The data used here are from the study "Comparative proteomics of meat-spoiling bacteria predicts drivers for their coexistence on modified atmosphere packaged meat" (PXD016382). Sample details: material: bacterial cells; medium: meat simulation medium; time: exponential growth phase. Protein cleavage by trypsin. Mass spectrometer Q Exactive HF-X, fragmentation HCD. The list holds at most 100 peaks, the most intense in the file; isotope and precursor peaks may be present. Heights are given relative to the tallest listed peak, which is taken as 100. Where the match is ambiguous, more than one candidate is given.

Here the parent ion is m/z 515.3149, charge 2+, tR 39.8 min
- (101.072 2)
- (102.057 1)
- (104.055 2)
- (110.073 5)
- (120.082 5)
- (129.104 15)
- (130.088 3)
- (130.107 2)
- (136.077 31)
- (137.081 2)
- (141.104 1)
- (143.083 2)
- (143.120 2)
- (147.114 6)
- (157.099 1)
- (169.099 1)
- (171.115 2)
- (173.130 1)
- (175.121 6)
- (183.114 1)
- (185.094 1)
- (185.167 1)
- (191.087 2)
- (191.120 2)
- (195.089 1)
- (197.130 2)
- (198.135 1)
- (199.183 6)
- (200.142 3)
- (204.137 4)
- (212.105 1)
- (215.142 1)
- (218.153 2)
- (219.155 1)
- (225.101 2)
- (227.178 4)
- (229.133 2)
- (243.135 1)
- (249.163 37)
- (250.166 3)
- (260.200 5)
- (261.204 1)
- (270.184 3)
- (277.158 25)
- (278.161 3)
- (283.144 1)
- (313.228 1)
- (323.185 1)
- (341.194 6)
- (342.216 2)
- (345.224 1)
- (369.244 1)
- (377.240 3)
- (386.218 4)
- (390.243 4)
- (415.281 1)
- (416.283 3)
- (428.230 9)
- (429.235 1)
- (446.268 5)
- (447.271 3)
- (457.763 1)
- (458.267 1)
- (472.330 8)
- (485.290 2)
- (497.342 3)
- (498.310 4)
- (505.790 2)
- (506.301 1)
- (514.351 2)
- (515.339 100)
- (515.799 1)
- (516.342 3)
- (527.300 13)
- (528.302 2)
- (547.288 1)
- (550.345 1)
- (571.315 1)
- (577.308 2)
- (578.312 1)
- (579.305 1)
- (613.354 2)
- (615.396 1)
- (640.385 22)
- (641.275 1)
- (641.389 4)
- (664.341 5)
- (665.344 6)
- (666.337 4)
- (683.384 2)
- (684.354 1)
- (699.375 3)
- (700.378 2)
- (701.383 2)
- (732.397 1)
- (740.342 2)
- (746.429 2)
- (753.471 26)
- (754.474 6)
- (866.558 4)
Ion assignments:
147.114	y(1) +K
204.137	y(2) +G
341.194	y(3) +H
428.230	y(4) +S
527.300	y(5) +V
640.385	y(6) +L
753.471	y(7) +I
377.240	y(7)^2
866.558	y(8) +L
277.158	b(2) +YL
390.243	b(3) +I
129.104	y(1)-H2O
130.088	y(1)-NH3
323.185	y(3)-H2O
249.163	a(2)
195.089	HG internal
199.183	LI-CO internal
225.101	SH internal
227.178	LI internal
110.073	imm H
136.077	imm Y
130.107	y(1)-H2O 13C
137.081	imm Y 13C
250.166	a(2) 13C
278.161	b(2) 13C
429.235	y(4) 13C
528.302	y(5) 13C
641.389	y(6) 13C
754.474	y(7) 13C
Interpretation: YLILVSHGK
Reliability: high, 99%
Modifications: none
Monoisotopic mass: 1028.6019 Da
Precursor error: +13.0 ppm
Cleavages seen: 8 of 8
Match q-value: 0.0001
Observed mass: 1028.615 Da
Order taken from the database: none